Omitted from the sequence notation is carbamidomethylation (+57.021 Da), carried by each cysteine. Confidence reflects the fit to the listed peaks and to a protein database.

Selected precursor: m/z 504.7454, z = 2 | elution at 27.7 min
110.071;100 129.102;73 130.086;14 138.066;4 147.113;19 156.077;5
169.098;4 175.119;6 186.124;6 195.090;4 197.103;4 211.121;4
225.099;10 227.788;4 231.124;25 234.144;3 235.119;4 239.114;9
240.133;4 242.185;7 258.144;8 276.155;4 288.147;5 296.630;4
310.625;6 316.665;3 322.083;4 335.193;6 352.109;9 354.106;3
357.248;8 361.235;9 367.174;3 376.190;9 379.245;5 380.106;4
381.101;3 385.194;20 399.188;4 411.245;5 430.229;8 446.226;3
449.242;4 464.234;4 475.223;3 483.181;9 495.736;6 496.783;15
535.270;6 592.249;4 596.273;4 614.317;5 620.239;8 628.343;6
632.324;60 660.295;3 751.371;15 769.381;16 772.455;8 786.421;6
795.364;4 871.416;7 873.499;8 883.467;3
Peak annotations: 147.113: y1; 276.155: y2; 871.416: y7; 225.099: b2; 483.181: b4; 620.239: b5; 310.625: b5 2+; 129.102: y1-H2O; 130.086: y1-NH3; 258.144: y2-H2O; 197.103: a2; 592.249: a5; 495.736: precursor-H2O 2+; 110.071: imm H
Top candidate: HSEEHLEK (strong, 90%)
PTMs: none; Elemental formula: C42H65N13O16; Calculated monoisotopic mass: 1007.4672 Da; Precursor mass error: +8.9 ppm; Intensity explained: 42%; Bond coverage: 6 of 7; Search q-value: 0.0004; Source protein: Membrane-associated guanylate kinase, WW and PDZ domain-containing protein 3 (Magi3, Q9EQJ9); Residues: 1231-1238; Observed mass: 1007.476 Da

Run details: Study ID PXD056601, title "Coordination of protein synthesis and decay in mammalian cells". The biological source of the sample is Mus musculus. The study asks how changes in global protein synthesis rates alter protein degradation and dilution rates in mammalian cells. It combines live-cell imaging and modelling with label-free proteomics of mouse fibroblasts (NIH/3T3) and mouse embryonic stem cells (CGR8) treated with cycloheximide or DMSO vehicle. Proteolysis was carried out with trypsin. The measurements used Orbitrap Exploris 480 as the mass spectrometer and HCD for fragmentation.